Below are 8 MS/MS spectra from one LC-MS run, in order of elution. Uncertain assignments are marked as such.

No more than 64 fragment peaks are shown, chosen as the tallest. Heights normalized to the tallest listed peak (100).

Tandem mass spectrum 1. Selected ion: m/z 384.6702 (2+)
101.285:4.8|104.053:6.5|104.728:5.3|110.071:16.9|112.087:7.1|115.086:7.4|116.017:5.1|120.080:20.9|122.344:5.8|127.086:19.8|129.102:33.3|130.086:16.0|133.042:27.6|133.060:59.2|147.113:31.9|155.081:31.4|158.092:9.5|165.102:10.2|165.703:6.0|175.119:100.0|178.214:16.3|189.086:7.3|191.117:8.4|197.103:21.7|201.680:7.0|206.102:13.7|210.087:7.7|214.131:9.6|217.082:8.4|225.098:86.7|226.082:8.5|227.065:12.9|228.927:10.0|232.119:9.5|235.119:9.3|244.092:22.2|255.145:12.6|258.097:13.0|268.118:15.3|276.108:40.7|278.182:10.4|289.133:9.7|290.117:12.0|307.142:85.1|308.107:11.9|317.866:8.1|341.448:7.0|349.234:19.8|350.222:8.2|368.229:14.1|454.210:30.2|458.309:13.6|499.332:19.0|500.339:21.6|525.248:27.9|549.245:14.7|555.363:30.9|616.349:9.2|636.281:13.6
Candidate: no peptide assigned

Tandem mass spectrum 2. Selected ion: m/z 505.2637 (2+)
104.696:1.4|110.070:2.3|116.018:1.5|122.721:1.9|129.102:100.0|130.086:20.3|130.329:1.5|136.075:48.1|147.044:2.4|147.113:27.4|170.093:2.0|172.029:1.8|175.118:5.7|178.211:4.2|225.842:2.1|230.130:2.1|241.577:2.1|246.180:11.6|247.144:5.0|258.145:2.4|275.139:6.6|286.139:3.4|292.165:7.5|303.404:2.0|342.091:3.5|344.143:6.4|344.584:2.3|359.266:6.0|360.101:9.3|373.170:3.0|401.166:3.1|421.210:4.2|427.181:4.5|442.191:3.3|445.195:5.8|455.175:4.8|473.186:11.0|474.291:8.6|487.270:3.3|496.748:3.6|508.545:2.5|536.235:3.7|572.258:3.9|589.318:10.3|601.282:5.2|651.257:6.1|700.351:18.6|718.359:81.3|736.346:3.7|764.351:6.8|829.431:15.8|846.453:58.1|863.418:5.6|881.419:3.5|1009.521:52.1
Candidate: YKEDDLVK
Conf.: 99%
Ion assignments:
ion	m/z
y1-H2O	129.10
y1-NH3	130.09
immonium Y	136.08
y1	147.11
y2	246.18
int. KE	258.15
b2-NH3	275.14
b2	292.17
int. EDD-H2O	342.09
int. DDL	344.14
y3	359.27
int. EDD	360.10
int. KED	373.17
b3	421.21
int. EDDL	473.19
y4	474.29
precursor-NH3^2+	496.75
b4	536.24
y5	589.32
b5	651.26
y6-H2O	700.35
y6	718.36
a6	736.35
b6	764.35
y7-NH3	829.43
y7	846.45
b7	863.42
precursor	1009.52

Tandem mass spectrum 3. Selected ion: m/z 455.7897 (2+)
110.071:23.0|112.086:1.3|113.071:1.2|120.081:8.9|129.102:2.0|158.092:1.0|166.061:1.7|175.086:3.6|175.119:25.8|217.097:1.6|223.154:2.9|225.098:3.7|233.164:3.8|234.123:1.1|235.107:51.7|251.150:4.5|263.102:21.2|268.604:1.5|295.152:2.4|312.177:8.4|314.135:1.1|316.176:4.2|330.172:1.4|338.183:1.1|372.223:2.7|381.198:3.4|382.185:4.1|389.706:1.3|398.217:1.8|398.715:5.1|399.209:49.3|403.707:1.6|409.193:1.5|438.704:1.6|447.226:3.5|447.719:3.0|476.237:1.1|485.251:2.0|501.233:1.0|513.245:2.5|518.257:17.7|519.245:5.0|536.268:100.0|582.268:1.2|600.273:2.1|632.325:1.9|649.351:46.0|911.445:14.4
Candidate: unknown

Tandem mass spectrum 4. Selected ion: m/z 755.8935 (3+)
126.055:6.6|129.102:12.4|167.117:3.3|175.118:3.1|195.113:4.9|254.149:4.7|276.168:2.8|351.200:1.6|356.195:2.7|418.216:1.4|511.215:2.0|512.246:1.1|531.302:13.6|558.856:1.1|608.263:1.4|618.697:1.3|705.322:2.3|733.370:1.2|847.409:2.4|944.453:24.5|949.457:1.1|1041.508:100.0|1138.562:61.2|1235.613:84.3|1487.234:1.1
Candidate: unidentified

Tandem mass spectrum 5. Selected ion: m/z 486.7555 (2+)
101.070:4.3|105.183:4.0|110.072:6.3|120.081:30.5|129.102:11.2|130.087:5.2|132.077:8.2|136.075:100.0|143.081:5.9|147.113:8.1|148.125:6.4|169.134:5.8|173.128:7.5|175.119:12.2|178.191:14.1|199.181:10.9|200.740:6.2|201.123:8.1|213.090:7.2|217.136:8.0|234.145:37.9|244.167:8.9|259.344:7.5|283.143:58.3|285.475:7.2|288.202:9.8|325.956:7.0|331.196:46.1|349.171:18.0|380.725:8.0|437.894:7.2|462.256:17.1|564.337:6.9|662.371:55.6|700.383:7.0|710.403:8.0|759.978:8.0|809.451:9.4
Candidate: YFSIIDSK
Conf.: 99%
Ion assignments:
ion	m/z
immonium F	120.08
y1-H2O	129.10
y1-NH3	130.09
immonium Y	136.08
y1	147.11
int. SI-CO	173.13
int. SI	201.12
y2	234.15
a2	283.14
y3	349.17
y4	462.26
y6	662.37

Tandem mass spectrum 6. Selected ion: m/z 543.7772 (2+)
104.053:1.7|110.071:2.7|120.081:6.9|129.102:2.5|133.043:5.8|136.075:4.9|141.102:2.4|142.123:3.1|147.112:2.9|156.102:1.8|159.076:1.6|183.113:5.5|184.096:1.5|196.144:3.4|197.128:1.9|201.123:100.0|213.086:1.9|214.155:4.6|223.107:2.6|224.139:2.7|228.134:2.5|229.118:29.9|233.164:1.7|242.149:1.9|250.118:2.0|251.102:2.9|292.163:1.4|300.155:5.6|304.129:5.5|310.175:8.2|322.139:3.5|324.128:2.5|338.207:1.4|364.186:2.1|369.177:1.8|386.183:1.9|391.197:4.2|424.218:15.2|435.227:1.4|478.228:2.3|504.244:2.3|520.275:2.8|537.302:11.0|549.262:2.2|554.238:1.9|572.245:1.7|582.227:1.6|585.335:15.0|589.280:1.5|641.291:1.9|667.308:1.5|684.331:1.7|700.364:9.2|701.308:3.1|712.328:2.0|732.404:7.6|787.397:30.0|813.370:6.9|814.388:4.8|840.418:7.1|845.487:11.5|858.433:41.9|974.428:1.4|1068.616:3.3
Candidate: DLASYLNYK
Conf.: 98%
Ion assignments:
ion	m/z
y1-H2O	129.10
immonium Y	136.08
y1	147.11
int. AS	159.08
a2	201.12
int. SY-CO	223.11
int. LN	228.13
b2	229.12
int. SY	251.10
y2-H2O	292.16
b3	300.16
int. ASY-H2O	304.13
y2	310.18
int. ASY	322.14
int. SYL	364.19
b4-H2O	369.18
int. YLN	391.20
y3	424.22
int. LASY	435.23
int. SYLN	478.23
y4-NH3	520.28
y4	537.30
y5	700.36
y6	787.40
y7-H2O	840.42
y7	858.43

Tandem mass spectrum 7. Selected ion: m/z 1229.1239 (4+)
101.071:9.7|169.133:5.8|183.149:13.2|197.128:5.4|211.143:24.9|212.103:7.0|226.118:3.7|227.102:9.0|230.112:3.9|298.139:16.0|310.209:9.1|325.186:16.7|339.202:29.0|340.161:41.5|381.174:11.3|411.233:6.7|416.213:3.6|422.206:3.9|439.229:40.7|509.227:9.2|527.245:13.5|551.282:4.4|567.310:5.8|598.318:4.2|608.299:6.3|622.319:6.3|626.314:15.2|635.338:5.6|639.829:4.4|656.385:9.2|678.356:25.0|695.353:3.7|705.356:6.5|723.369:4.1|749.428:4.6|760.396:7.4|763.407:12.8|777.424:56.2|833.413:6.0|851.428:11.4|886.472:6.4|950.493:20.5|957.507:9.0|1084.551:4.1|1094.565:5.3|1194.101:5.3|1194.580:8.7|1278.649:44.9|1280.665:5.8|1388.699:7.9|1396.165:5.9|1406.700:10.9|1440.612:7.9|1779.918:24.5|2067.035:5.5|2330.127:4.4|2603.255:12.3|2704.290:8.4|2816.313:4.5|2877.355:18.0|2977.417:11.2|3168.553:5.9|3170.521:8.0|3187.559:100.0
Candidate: no confident match

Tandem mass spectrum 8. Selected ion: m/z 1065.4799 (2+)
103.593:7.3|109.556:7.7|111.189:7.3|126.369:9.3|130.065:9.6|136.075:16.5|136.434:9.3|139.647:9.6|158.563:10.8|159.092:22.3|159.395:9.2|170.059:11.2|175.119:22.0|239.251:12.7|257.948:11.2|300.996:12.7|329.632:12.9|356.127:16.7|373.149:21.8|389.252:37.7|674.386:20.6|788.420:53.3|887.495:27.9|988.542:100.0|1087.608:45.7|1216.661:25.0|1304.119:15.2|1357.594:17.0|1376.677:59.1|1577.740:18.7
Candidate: no reliable match

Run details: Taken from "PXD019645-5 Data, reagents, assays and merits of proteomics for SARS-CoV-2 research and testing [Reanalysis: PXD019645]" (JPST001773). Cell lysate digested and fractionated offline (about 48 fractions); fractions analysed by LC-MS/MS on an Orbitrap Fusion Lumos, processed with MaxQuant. Protein cleavage by trypsin. Instrument | Orbitrap Fusion Lumos.